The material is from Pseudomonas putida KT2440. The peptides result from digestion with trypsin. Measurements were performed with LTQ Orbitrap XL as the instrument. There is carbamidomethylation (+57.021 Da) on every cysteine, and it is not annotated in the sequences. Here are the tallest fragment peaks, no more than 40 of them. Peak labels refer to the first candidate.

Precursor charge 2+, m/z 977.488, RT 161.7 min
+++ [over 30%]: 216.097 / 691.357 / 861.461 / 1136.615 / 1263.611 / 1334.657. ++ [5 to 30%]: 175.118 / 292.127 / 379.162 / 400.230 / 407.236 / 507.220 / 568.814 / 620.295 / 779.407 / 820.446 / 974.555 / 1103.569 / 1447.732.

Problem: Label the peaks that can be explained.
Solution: b2 = 216.097; internal YQ = 292.127; b3 = 379.162; b4 = 507.220; b5 = 620.295; y6 = 691.357; y14-H2O²⁺ = 779.407; y8 = 861.461; y9 = 974.555; b11 = 1263.611; y12 = 1334.657; y13 = 1447.732

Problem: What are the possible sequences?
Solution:
1) TNYQIACELGITENTVK, 90%
Probable co-eluting peptide: VAVHWQVADGEQASANQPLFHLEGPAR/3 at m/z 976.49, with y1 = 175.118; y4 = 400.230; b4 = 407.236; b7 = 820.446; y10 = 1136.615